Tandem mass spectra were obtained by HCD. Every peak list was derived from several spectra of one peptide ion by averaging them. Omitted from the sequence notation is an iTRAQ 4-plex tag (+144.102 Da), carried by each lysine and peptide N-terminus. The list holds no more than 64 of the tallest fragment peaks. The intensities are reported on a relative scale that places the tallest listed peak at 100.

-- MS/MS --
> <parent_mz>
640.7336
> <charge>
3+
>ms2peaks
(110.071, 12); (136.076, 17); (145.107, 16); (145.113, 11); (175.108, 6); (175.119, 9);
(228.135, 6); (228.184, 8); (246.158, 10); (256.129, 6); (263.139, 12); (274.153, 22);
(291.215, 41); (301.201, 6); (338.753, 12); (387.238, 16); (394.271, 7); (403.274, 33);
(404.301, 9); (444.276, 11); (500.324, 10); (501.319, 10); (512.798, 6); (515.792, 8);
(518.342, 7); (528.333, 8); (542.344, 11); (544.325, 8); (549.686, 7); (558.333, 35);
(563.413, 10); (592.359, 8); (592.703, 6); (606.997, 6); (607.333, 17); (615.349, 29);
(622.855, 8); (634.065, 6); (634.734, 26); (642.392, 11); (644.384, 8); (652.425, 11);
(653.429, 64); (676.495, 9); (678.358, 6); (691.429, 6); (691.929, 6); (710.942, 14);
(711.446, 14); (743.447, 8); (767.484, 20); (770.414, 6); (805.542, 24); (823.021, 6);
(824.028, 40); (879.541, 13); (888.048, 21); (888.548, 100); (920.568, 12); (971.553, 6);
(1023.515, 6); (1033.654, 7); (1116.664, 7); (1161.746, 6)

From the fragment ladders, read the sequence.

Precursor record: m/z 640.7336 | charge 3+ | neutral mass 1919.179 Da.

Reading from the C-terminal end, the y series starts at water plus a proton (19.018):
y1 291.215: +272.197 = K(+144.10)
y2 563.413: +272.198 = K(+144.10)
y3 676.495: +113.082 = L/I
y4 805.542: +129.047 = E
y5 920.568: +115.026 = D
y6 1033.654: +113.086 = L/I
MH+ - last y ion: 886.53 = a gap, left open

b series (read from the N-terminus; start 1.007, a proton):
b1 274.153: +273.146 = E with the terminal +144.10
b2 387.238: +113.085 = L/I
b3 500.324: +113.086 = L/I
b4 615.349: +115.025 = D

The complement of y 1033.654 lies 272.19 from b 615.349: K(+144.10)

It matches ELLDKLDELKK, which is 1919.179 Da by calculation. The masses do not tell L from I, so that choice is not read from the ladders.

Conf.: 99%
Ion assignments: 145.107 (whole tag); 246.158 (a1); 274.153 (b1); 291.215 (y1); 338.753 (y3(2+)); 387.238 (b2); 394.271 (y4-18(2+)); 403.274 (y4(2+)); 444.276 (b5(2+)); 500.324 (b3); 501.319 (int(LDK)); 549.686 (y10(3+)); 558.333 (b7(2+)); 563.413 (y2); 615.349 (b4); 622.855 (b8(2+)); 634.734 (prec-18(3+)); 653.429 (y7(2+)); 676.495 (y3); 710.942 (y8(2+)); 711.446 (y8(2+)+i); 767.484 (y9(2+)); 805.542 (y4); 824.028 (y10(2+)); 920.568 (y5); 1033.654 (y6)